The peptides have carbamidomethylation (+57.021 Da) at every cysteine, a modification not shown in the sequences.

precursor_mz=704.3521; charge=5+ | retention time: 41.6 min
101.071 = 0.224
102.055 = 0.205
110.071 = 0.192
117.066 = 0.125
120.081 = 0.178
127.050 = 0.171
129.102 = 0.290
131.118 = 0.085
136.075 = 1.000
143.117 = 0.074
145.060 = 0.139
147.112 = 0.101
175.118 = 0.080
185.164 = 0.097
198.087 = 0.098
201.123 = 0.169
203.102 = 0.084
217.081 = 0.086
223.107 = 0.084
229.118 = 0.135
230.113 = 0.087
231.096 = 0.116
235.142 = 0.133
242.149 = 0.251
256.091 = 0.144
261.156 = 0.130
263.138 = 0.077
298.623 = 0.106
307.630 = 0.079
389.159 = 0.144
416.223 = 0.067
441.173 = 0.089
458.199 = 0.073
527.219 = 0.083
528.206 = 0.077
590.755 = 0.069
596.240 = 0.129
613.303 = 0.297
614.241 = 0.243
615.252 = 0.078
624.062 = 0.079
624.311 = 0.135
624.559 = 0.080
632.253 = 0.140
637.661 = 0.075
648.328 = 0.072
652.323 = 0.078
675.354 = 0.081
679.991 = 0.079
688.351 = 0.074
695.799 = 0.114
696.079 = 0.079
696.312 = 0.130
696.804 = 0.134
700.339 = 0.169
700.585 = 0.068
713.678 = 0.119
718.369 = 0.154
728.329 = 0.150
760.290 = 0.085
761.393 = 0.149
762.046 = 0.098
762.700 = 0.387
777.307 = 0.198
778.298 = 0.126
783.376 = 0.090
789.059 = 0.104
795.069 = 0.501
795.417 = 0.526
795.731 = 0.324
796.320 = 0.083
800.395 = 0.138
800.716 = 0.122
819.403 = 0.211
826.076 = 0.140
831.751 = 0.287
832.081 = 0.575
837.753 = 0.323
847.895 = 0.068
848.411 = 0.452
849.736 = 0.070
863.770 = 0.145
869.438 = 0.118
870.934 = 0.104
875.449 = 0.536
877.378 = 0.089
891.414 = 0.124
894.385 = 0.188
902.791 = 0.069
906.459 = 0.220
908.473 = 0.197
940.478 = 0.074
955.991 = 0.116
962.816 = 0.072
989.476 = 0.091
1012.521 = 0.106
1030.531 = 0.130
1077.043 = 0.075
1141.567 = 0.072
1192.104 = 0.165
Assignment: QGGSQSSYVLQTEELVANKQQRETKN[+0.9840]SHQNK [90%]
Modified residues: deamidation on N26
Precursor mass error: +1.4 ppm
Share of listed intensity explained: 51%
Protein match: Semenogelin-1 (SEMG1, P04279)
Position in protein: 187-217
Order not fixed by the main ion series: Q1-Q5, N18-K25, S27-Q29
Fragment assignments: y1 (147.112) | y2 (261.156) | y5 (613.303) | y6 (728.329) | y14++ (870.934) | y15++ (906.459) | y16++ (955.991) | y16+++ (637.661) | y17++ (1012.521) | y17+++ (675.354) | y18++ (1077.043) | y18+++ (718.369) | y19++ (1141.567) | y19+++ (761.393) | y20++ (1192.104) | y20+++ (795.069) | y21+++ (837.753) | y22+++ (875.449) | y23+++ (908.473) | y24+++ (962.816) | b5 (458.199) | b7 (632.253) | b9 (894.385) | y1-H2O (129.102) | b5-NH3 (441.173) | b6-H2O (527.219) | b6-NH3 (528.206) | b7-H2O (614.241) | b8-H2O (777.307) | b8-NH3 (778.298) | b9-NH3 (877.378) | b10-H2O (989.476) | a1 (101.071) | internal GS-CO (117.066) | internal GS-H2O (127.050) | internal GS (145.060) | internal TE-CO (203.102) | internal QT (230.113) | internal TE (231.096) | internal YV-CO (235.142) | internal LQ (242.149) | internal YV (263.138) | imm. E (102.055) | imm. H (110.071) | imm. Y (136.075)

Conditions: Source species: Homo sapiens. Experimental condition: material: ejaculated spermatozoa. Digestion was done with trypsin. Note that fragmentation was by HCD.